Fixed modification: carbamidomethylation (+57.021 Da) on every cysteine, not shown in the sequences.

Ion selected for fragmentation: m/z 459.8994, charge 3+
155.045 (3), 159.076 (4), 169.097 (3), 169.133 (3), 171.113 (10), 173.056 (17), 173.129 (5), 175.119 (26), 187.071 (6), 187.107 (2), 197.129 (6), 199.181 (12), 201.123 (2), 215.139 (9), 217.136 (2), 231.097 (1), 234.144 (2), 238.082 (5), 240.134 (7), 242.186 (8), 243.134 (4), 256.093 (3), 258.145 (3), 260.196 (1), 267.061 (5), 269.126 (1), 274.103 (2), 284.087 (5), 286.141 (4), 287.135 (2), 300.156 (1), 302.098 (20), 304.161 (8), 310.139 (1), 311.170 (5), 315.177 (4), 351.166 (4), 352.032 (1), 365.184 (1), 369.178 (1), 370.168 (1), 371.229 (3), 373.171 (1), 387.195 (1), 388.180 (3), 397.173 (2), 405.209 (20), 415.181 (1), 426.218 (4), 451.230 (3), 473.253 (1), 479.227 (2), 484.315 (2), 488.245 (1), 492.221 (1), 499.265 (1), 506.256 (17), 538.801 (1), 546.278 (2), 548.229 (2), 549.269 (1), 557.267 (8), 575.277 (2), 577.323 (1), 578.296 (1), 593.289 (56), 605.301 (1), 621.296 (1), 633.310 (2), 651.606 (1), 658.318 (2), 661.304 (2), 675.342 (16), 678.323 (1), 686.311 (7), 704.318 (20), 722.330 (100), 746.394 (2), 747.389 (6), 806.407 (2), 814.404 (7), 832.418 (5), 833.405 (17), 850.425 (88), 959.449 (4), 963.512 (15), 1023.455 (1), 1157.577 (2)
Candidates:
#1 DGEIIKESTTER: confident, 99%
Theoretical neutral mass: 1376.6783 Da
Precursor mass error: -1.4 ppm
Bonds covered: 10 of 11
Residues the ladder does not order: D1-G2
Identified fragments:
175.119 y(1)
304.161 y(2)
405.209 y(3)
506.256 y(4)
593.289 y(5)
722.330 y(6)
850.425 y(7)
963.512 y(8)
538.801 y(9)++
173.056 b(2)
302.098 b(3)
415.181 b(4)
287.135 y(2)-NH3
387.195 y(3)-H2O
388.180 y(3)-NH3
488.245 y(4)-H2O
575.277 y(5)-H2O
704.318 y(6)-H2O
832.418 y(7)-H2O
833.405 y(7)-NH3
473.253 y(8)-H2O++
155.045 b(2)-H2O
284.087 b(3)-H2O
397.173 b(4)-H2O
274.103 a(3)
159.076 int. GE-CO
187.071 int. GE
215.139 int. EI-CO
231.097 int. TE
240.134 int. KE-H2O
242.186 int. IK
243.134 int. EI
258.145 int. KE
300.156 int. GEI
371.229 int. IKE
484.315 int. EIIK

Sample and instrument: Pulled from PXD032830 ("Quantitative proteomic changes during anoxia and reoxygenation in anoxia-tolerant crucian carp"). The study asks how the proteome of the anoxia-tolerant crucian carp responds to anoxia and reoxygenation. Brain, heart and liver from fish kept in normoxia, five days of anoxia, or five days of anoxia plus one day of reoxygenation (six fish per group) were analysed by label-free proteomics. The peptides result from digestion with trypsin. Spectrometer: Q Exactive.